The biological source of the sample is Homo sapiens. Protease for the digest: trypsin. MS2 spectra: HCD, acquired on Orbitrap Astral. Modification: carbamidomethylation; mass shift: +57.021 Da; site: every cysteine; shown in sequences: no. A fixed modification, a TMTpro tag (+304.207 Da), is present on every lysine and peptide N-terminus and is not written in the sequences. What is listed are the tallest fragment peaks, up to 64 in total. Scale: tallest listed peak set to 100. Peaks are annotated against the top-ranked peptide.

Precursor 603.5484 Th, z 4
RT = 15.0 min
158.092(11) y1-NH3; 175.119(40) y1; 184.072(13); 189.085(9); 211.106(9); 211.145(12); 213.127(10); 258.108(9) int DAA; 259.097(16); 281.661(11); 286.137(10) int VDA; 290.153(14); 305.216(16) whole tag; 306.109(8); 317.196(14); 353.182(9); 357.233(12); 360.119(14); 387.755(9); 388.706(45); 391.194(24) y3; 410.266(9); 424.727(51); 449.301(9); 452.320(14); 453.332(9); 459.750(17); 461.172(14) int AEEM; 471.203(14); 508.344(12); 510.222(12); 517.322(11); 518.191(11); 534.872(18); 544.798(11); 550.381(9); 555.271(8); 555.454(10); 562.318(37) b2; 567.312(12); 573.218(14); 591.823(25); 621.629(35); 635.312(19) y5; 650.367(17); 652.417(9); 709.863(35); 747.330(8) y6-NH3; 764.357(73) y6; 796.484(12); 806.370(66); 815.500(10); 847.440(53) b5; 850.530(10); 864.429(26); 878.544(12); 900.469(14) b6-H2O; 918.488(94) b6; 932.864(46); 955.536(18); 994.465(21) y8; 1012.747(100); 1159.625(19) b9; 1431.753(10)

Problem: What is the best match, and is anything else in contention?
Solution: EQVDAALGAEEMVEMLTDR
P(correct): 99%